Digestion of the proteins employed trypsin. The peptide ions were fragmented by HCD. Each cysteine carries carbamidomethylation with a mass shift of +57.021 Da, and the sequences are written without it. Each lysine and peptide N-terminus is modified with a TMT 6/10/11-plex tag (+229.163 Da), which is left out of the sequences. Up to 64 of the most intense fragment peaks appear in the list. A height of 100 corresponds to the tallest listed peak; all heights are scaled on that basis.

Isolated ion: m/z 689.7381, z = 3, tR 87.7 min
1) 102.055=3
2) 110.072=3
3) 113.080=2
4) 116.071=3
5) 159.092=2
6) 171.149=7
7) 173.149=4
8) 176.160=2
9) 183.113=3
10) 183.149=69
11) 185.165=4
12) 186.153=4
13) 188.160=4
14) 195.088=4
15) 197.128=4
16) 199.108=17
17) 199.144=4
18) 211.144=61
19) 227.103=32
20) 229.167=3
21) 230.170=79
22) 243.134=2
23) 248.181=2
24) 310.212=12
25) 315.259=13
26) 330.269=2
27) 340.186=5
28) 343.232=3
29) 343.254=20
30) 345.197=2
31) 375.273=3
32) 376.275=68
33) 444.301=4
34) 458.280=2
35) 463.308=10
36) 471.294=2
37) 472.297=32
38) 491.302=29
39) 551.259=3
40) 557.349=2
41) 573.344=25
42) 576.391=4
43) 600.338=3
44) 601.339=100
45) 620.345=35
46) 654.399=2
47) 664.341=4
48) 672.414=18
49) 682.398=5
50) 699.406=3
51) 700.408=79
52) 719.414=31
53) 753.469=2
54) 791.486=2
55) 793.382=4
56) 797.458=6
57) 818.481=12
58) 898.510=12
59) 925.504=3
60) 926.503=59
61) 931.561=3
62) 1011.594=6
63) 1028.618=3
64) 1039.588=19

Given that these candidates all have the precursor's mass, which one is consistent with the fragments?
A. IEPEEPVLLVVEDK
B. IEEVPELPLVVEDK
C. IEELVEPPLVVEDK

Candidate B.

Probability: 0.99
Explained peaks: b3 (601.339), tag ion (230.170), b4 (700.408), internal-LP-CO (183.149), y1 (376.275), internal-LP (211.144), b6 (926.503), y3 (620.345), b2 (472.297), internal-PE (227.103), y4 (719.414), y2 (491.302), a3 (573.344), b1 (343.254), b7 (1039.588), a4 (672.414), internal-PE-CO (199.108), a1 (315.259), y5 (818.481), a6 (898.510), internal-PLV (310.212), internal-VV-CO (171.149), b5 (797.458), y7-NH3 (1011.594), internal-PEL (340.186), b4-H2O (682.398), a2 (444.301), internal-VP (197.128), internal-VV (199.144), imm. E (102.055), y6 (931.561), y7 (1028.618), internal-EL (243.134)